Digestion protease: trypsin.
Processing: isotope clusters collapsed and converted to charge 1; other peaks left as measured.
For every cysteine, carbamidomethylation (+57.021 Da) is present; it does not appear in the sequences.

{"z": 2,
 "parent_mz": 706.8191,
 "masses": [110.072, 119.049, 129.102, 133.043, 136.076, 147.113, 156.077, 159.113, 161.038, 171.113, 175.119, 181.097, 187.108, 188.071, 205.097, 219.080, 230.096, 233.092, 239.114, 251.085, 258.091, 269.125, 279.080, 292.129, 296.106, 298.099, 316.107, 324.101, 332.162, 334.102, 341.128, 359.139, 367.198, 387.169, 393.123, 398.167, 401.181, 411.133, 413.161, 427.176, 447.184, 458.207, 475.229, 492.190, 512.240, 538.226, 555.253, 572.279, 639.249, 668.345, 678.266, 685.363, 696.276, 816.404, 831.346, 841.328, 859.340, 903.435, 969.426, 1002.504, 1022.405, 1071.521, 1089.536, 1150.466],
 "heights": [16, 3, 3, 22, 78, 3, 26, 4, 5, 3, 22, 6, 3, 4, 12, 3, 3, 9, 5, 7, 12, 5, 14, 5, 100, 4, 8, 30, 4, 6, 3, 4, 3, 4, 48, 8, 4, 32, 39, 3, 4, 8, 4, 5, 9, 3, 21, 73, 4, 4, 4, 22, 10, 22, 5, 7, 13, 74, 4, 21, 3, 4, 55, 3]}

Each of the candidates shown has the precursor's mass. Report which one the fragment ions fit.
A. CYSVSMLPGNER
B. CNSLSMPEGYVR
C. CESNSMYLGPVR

Option A. Count of matched b and y ions: 10 for A, 1 for B and 1 for C.

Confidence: 99%
Peaks accounted for: [(133.043, "a1"), (136.076, "imm(Y)"), (159.113, "internal SV-28"), (175.119, "y1"), (187.108, "internal SV"), (219.080, "internal SM"), (269.125, "internal PGN"), (296.106, "a2"), (324.101, "b2"), (332.162, "internal SML"), (393.123, "b3-18"), (398.167, "internal PGNE"), (401.181, "y3-17"), (411.133, "b3"), (475.229, "y4"), (492.190, "b4-18"), (555.253, "y5-17"), (572.279, "y5"), (685.363, "y6"), (816.404, "y7"), (903.435, "y8"), (1002.504, "y9"), (1071.521, "y10-18"), (1089.536, "y10")]